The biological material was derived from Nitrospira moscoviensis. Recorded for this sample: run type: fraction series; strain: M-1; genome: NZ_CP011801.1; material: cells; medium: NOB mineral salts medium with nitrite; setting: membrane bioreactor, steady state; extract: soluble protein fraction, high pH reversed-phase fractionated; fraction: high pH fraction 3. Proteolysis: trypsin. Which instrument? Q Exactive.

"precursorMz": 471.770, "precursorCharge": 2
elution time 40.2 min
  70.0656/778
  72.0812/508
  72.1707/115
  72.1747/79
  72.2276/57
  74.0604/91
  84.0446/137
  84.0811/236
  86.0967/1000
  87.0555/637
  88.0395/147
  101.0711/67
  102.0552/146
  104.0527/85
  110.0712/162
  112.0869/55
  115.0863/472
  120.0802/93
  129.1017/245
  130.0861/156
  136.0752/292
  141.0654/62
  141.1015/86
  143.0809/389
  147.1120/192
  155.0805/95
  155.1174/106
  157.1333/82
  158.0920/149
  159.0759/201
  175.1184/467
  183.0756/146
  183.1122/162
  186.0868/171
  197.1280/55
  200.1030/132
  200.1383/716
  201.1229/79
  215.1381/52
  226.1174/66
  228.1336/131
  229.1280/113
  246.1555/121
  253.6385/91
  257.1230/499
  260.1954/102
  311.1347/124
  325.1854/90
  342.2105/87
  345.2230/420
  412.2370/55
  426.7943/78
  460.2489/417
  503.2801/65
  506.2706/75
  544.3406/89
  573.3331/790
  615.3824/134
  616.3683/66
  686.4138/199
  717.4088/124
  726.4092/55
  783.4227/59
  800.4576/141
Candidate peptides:
#1 AANILDVAR, probability 0.99
Formula: C40H71N13O13
Calculated monoisotopic mass: 941.5294 Da
Protein: NADH-quinone oxidoreductase, subunits C and D (nuoCD, A0A0K2G8R0)
Neutral mass: 941.525 Da
Residues whose order the peaks leave open: none
Peak identities: 86.0967 (Imm-L/I), 573.3331 (y5), 200.1383 (internal NI-CO), 87.0555 (Imm-N), 72.0812 (Imm-V), 257.1230 (b3), 115.0863 (a2), 175.1184 (y1), 345.2230 (y3), 460.2489 (y4), 143.0809 (b2), 686.4138 (y6), 186.0868 (internal AN), 158.0920 (y1-NH3), 88.0395 (Imm-D), 800.4576 (y7), 228.1336 (internal NI), 246.1555 (y2), 229.1280 (a3), 112.0869 (Imm-R-NH3)